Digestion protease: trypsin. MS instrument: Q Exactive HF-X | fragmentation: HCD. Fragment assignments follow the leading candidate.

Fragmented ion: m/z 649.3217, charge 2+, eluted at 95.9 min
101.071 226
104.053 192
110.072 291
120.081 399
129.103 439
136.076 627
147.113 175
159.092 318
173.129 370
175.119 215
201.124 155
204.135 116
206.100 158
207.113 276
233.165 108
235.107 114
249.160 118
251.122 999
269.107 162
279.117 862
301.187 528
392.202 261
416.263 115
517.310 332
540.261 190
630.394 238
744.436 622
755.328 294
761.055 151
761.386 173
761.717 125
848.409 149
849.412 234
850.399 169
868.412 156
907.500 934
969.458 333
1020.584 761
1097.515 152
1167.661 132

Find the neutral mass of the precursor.
1296.629 Da, which is the difference m/z − 1.00728 multiplied by 2.

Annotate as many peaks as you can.
y1 (175.12), y5 (755.33), y6 (868.41), y7 (969.46), y8 (1097.52), b2 (201.12), y6-H2O (850.40), y8-H2O²⁺ (540.26), a2 (173.13), a3 (301.19), imm Q (101.07), imm F (120.08), imm W (159.09)

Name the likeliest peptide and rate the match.
SLQTIC[Carbamidomethyl]SWFR (99%)
Probably mixed in: MFLYNLTLQR, charge 2, m/z 649.85; its peaks: b2 (279.12), b3 (392.20), y3 (416.26), y4 (517.31), y5 (630.39), y6 (744.44), y7 (907.50), y8 (1020.58)